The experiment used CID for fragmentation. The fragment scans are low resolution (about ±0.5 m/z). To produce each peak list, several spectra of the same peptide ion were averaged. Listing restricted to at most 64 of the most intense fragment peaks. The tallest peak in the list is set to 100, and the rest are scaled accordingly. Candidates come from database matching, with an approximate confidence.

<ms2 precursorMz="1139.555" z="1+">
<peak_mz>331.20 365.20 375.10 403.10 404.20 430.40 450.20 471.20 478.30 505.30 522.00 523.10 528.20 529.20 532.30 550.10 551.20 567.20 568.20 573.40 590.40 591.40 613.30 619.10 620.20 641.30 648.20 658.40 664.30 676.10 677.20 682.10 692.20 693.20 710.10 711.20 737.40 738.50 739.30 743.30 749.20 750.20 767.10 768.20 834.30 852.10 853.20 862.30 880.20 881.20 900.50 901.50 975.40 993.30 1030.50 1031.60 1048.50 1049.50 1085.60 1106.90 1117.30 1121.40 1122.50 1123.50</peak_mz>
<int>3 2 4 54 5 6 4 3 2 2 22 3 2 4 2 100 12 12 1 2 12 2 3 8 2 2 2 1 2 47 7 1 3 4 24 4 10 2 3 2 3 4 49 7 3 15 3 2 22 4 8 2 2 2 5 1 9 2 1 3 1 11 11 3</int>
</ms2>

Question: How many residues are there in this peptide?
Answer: Number of residues: 9.

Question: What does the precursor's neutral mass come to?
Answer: Using (m/z − 1.00728) × 1, the mass is 1138.548 Da.

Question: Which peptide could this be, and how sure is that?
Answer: Q(pyro)QYFC(cam)GILK (prob. 99%)

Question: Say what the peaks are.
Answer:
y5 590.40
y6 737.40
y7 900.50
b3 403.10
b4 550.10
b5 710.10
b6 767.10
b7 880.20
b5-18 692.20
b6-18 749.20
a3 375.10
a4 522.00
precursor-18 1121.40
b3 isotope 404.20
b4 isotope 551.20
y5 isotope 591.40
b5 isotope 711.20
y6 isotope 738.50
b6 isotope 768.20
b7 isotope 881.20
y7 isotope 901.50

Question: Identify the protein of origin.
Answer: Albumin (ALB, P19121), residues 224 to 232.

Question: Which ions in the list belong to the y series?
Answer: y5, y6 and y7.

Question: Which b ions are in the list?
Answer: b3, b4, b5, b6 and b7.